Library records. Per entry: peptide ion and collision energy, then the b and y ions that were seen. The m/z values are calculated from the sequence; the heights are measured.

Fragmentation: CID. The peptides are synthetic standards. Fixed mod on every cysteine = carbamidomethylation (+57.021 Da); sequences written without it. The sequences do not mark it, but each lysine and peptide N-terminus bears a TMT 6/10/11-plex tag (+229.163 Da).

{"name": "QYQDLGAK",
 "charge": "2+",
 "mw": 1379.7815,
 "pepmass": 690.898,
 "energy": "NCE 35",
 "data": [[358.229,24,"b1"],[376.276,15,"y1"],[430.756,2,"y6++"],[447.313,7,"y2"],[504.334,23,"y3"],[521.292,15,"b2"],[617.418,96,"y4"],[649.351,14,"b3"],[732.445,18,"y5"],[764.378,100,"b4"],[860.504,21,"y6"],[877.462,17,"b5"],[934.483,10,"b6"],[1005.520,12,"b7"],[1023.567,42,"y7"]]}

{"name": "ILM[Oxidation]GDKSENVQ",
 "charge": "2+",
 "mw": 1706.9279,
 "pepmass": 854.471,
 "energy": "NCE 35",
 "data": [[343.254,18,"b1"],[456.338,16,"b2"],[566.844,4,"b6++"],[603.374,7,"b3"],[610.360,20,"b7++"],[660.395,2,"b4"],[674.881,29,"b8++"],[683.348,4,"y10++"],[731.902,60,"b9++"],[775.422,53,"b5"],[781.437,100,"b10++"],[933.520,80,"y6"],[1048.547,2,"y7"],[1105.569,18,"y8"],[1132.680,2,"b6"],[1252.604,7,"y9"],[1348.755,2,"b8"],[1365.688,11,"y10"]]}

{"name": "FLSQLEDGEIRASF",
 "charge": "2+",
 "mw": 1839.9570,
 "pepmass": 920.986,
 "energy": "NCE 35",
 "data": [[377.239,11,"b1"],[480.257,3,"y4"],[490.323,12,"b2"],[577.355,6,"b3"],[593.341,39,"y5"],[632.812,2,"y11++"],[705.413,10,"b4"],[722.383,2,"y6"],[759.412,21,"b11++"],[779.405,100,"y7"],[794.930,5,"b12++"],[818.497,14,"b5"],[838.446,16,"b13++"],[894.432,13,"y8"],[947.540,18,"b6"],[1023.474,7,"y9"],[1062.567,93,"b7"],[1119.588,3,"b8"],[1136.558,9,"y10"],[1248.631,31,"b9"],[1264.617,5,"y11"],[1351.649,19,"y12"],[1361.715,5,"b10"],[1464.733,16,"y13"]]}

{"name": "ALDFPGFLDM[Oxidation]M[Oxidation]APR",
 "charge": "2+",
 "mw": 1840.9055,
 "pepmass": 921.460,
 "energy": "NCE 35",
 "data": [[301.207,14,"b1"],[343.209,7,"y3"],[414.291,7,"b2"],[529.318,100,"b3"],[637.280,14,"y5"],[676.387,29,"b4"],[773.440,7,"b5"],[865.391,21,"y7"],[1166.533,14,"y10"],[1205.640,36,"b9"],[1313.602,29,"y11"],[1499.711,14,"b11"]]}

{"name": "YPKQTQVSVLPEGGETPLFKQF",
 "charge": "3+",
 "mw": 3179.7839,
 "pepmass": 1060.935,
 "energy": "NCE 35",
 "data": [[393.234,3,"b1"],[504.808,1,"y6++"],[538.829,2,"b5++"],[602.858,12,"b6++"],[651.403,4,"y3"],[652.392,16,"b7++"],[676.874,1,"y10++"],[695.908,36,"b8++"],[745.443,53,"b9++"],[789.922,18,"y12++"],[798.471,4,"y4"],[801.985,100,"b10++"],[846.464,7,"y13++"],[847.544,2,"b3"],[850.511,1,"b11++"],[911.555,2,"y5"],[915.032,10,"b12++"],[943.543,4,"b13++"],[972.054,2,"b14++"],[975.603,1,"b4"],[1008.608,22,"y6"],[1036.575,8,"b15++"],[1087.099,9,"b16++"],[1109.656,9,"y7"],[1192.167,2,"b18++"],[1204.709,1,"b6"],[1238.698,2,"y8"],[1265.702,1,"b19++"],[1295.720,5,"y9"],[1303.777,2,"b7"],[1352.741,7,"y10"],[1390.809,1,"b8"],[1394.786,7,"y21++"],[1481.784,2,"y11"],[1489.878,5,"b9"],[1578.837,46,"y12"],[1602.962,14,"b10"],[1691.921,6,"y13"]]}

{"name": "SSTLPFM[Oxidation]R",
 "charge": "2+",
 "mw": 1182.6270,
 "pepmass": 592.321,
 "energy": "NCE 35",
 "data": [[175.119,7,"y1"],[317.202,12,"b1"],[322.154,2,"y2"],[404.234,8,"b2"],[434.223,4,"y7++"],[505.282,21,"b3"],[566.276,26,"y4"],[618.366,100,"b4"],[679.360,10,"y5"],[715.419,4,"b5"],[780.407,5,"y6"],[862.487,18,"b6"],[867.439,12,"y7"],[1009.523,22,"b7"]]}

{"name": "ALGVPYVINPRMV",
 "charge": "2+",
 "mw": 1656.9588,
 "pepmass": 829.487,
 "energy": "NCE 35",
 "data": [[301.207,10,"b1"],[414.291,13,"b2"],[471.313,45,"b3"],[502.281,8,"y4"],[570.381,49,"b4"],[616.324,5,"y5"],[667.434,1,"b5"],[705.427,13,"b11++"],[729.408,7,"y6"],[770.947,9,"b12++"],[929.566,9,"b7"],[991.539,3,"y8"],[1042.650,7,"b8"],[1088.592,100,"y9"],[1156.693,11,"b9"],[1187.661,5,"y10"],[1244.682,19,"y11"],[1357.766,10,"y12"]]}

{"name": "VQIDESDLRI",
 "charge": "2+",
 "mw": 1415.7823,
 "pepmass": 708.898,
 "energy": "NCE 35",
 "data": [[288.203,22,"y2"],[302.177,2,"y5++"],[329.239,5,"b1"],[401.287,68,"y3"],[457.297,7,"b2"],[516.314,1,"y4"],[544.783,1,"y9++"],[570.381,5,"b3"],[603.346,7,"y5"],[643.351,24,"b9++"],[685.408,34,"b4"],[732.389,19,"y6"],[814.451,9,"b5"],[847.416,3,"y7"],[901.483,2,"b6"],[960.500,3,"y8"],[1016.510,100,"b7"],[1088.558,5,"y9"],[1129.594,4,"b8"]]}